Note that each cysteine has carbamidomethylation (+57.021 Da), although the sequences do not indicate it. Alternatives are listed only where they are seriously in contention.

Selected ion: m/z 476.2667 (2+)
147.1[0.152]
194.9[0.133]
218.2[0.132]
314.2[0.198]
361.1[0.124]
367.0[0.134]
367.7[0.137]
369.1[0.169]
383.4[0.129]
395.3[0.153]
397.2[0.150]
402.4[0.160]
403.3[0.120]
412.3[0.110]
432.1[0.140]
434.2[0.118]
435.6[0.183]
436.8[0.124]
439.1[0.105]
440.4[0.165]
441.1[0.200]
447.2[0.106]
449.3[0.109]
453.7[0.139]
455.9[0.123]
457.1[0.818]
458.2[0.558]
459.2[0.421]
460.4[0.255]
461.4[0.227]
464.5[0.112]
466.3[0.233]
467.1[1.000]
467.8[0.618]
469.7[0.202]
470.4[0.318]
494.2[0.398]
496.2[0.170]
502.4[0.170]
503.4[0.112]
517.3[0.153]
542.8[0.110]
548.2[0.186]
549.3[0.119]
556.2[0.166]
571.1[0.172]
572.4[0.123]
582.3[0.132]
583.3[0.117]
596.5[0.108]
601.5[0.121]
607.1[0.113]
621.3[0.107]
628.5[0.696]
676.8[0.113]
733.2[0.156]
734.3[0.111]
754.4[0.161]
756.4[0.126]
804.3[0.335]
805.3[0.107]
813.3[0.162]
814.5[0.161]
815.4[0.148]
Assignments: 147.1 y1 +K; 628.5 y6; 494.2 b5; 607.1 b6 +I; 754.4 y8-H3PO4; 467.1 p-H2O++
Possible sequences:
- VGS(ph)GLIVVK, 45%
- S(ph)VNLLVVK, 30%

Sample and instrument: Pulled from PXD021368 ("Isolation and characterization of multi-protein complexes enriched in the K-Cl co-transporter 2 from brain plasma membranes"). The sample comes from Mus musculus. Spectrometer: LTQ Orbitrap Velos. Expect fragment mass errors of up to 0.5 m/z.